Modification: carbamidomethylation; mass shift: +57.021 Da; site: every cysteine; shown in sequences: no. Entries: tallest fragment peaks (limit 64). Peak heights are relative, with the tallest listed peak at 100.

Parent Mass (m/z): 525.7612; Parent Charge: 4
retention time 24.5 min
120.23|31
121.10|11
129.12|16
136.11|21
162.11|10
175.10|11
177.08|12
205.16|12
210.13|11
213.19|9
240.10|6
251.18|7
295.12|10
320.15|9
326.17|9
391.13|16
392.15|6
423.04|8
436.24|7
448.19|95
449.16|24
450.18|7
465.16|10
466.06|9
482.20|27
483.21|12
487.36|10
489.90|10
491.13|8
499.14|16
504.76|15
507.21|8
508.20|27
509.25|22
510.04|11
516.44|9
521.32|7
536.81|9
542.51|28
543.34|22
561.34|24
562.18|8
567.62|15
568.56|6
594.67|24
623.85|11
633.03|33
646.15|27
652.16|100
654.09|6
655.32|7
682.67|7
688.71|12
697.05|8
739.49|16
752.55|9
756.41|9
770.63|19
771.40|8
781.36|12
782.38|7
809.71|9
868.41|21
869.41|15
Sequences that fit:
  FGDYNKELHKSGYLGSER | almost certain, 99%
Modified residues: none
Error: +4.0 ppm
Matched intensity: 43%
Cleavages seen: 12 of 17
Neutral mass: 2099.016 Da
Annotated peaks: 120.23 [immonium F], 136.11 [immonium Y], 175.10 [y(1)], 177.08 [a(2)], 205.16 [b(2)], 320.15 [b(3)], 391.13 [y(3)], 448.19 [y(4)], 449.16 [y(4) 13C], 465.16 [b(4)-18], 521.32 [precursor-18^4+], 561.34 [y(5)], 562.18 [y(5) 13C], 567.62 [y(10)^2+], 623.85 [y(11)^2+], 633.03 [y(16)^3+], 688.71 [b(12)^2+ or y(12)^2+], 752.55 [y(13)^2+], 770.63 [b(13)^2+], 781.36 [y(7)], 782.38 [y(7) 13C], 809.71 [y(14)^2+], 868.41 [y(8)], 869.41 [y(8) 13C]

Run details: The sample was prepared from Sus scrofa domesticus. The sample: strain: Duroc; material: seminal plasma extracellular vesicles; method: nano-LC C18, Orbitrap Fusion Lumos, positive mode, data-dependent acquisition. Digestion enzyme: trypsin. The fragmentation method was HCD. Fragments were measured at unit resolution, so match them within 0.5 m/z.